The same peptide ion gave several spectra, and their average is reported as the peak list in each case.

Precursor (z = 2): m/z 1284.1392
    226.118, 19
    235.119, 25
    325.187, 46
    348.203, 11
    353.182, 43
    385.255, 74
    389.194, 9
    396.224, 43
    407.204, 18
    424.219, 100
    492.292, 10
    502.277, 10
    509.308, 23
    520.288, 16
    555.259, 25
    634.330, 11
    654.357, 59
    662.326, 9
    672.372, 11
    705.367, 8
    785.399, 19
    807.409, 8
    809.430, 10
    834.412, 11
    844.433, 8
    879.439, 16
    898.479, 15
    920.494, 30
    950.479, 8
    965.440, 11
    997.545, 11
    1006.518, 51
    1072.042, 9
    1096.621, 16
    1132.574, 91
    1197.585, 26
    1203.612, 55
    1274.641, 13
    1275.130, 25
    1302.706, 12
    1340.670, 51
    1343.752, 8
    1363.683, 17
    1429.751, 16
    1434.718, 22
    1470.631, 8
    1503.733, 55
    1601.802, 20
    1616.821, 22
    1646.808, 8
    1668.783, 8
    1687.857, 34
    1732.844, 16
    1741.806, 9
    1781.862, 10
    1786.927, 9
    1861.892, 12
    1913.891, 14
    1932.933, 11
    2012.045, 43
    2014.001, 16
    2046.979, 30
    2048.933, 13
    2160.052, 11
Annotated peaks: y8 = 807.409, y9 +I = 920.494, y11 +PD = 1132.574, y12 +A = 1203.612, y13 +H = 1340.670, y14 +Y = 1503.733, y15 +I = 1616.821, y16 +A = 1687.857, y16^2 = 844.433, y17 +V = 1786.927, b4 = 353.182, b5 +A = 424.219, b6 +M = 555.259, y13-NH3^2 = 662.326, a4 = 325.187, a5 = 396.224, p-H2O^2 = 1275.130
Peptide call: Q[-17.0265]AGIAMPQ[+0.9840]VAIYHAPDINAFATGAR [firm, 99%]
PTMs: cyclisation to pyroglutamate on Q1 and deamidation on Q8
Elemental formula: C115H175N31O34S
Matched intensity: 44%
Protein's organism: Escherichia coli
Order taken from the database: Q1-I4, P7-Q8, P15-D16, N18-R25

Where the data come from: The sample originates from Escherichia coli. The spectra were recorded with HCD fragmentation.